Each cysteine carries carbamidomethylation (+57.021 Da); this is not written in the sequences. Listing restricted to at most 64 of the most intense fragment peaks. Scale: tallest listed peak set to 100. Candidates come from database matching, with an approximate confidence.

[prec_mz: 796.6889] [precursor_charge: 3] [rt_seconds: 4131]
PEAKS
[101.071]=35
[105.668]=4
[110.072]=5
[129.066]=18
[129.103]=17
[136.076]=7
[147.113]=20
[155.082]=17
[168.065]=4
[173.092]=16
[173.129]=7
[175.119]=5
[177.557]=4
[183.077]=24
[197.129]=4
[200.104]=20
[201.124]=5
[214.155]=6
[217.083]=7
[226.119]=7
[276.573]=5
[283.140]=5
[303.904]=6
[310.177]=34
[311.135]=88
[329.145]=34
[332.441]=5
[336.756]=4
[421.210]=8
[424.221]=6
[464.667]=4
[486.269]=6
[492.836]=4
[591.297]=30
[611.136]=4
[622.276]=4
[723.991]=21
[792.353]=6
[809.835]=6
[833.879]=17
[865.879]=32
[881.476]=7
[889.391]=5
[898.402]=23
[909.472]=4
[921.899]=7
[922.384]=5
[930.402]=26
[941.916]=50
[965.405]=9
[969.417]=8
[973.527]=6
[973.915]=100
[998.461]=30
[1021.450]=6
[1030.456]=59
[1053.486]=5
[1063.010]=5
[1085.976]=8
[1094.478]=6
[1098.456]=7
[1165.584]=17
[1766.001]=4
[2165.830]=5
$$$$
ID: EAQLSELRSEM(ox)ECQNQEYK (confident)
Modified residues: oxidation on M11
Elemental formula: C96H154N28O39S2
Theoretical neutral mass: 2387.0369 Da
Precursor error: +3.3 ppm
Protein: Keratin, type I cytoskeletal 13 (KRT13, P13646)
Residues: 371-389
Species: Homo sapiens
Neutral mass: 2387.045 Da
Interpreted peaks: y15 2+ (973.92) | b3-H2O (311.14) | y16 2+ (1030.46) | y15-CH4SO 2+ (941.92) | imm(Q) (101.07) | y2 (310.18) | b3 (329.15) | y13 2+ (865.88) | y16-CH4SO 2+ (998.46) | y14 2+ (930.40) | b2-H2O (183.08) | y14-CH4SO 2+ (898.40) | y1 (147.11) | internal AQ (200.10) | y13-CH4SO 2+ (833.88) | y1-H2O (129.10) | a2 (173.09) | y15-NH3 2+ (965.41) | y17-NH3 2+ (1085.98) | y3-H2O (421.21) | y7 (969.42) | internal LS-CO (173.13) | y8 (1098.46) | imm(Y) (136.08) | y14-NH3 2+ (921.90) | internal SE (217.08) | y16-H2O 2+ (1021.45) | b4-H2O (424.22) | internal SELR (486.27) | y6-NH3 (792.35) | y17 2+ (1094.48) | internal LS (201.12) | b8-H2O (909.47)

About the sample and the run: The sample analysed here came from Homo sapiens. Recorded for this sample: material: stimulated saliva; extract: LysC and trypsin digest; method: nano-LC C18 reversed phase, Q Exactive HF, top12 DDA HCD. Fragment ions were generated by HCD.